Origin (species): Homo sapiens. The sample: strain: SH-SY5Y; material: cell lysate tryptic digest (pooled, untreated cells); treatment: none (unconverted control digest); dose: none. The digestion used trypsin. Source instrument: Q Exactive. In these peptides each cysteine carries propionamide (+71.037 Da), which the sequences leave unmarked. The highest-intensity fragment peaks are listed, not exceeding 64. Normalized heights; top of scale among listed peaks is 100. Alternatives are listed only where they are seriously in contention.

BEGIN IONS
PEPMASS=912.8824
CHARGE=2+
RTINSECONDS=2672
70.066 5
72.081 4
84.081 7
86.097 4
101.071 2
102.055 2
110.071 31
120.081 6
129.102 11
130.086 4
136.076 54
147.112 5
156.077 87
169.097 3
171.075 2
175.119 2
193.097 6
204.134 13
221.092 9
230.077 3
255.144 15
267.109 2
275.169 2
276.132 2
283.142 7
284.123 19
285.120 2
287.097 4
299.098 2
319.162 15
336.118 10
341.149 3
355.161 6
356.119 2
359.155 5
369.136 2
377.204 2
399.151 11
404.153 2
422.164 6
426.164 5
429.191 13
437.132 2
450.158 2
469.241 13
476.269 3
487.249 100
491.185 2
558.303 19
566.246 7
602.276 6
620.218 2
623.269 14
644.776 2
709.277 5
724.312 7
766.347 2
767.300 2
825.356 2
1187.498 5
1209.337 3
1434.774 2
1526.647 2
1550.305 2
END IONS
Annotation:
y1 +H	156.077
y2 +V	255.144
y3 +C	429.191
y4 +H	566.246
y5 +G	623.269
y6 +T	724.312
y7 +T	825.356
b2 +YG	221.092
b3 +D	336.118
b5 +GG	450.158
b8-H2O	767.300
a2	193.097
a5	422.164
GDG internal	230.077
FQ internal	276.132
GDGG internal	287.097
immonium V	72.081
immonium Q	101.071
immonium H	110.071
immonium F	120.081
immonium Y	136.076
Suggested sequence: YGDGGSTFQSTTGHCVH
ID confidence: 99%
Other possibilities: none
Modifications: only the fixed ones | Molecular formula: C76H109N23O28S | Error: -1.7 ppm | Bond coverage: 10 of 16 | Taxon: Homo sapiens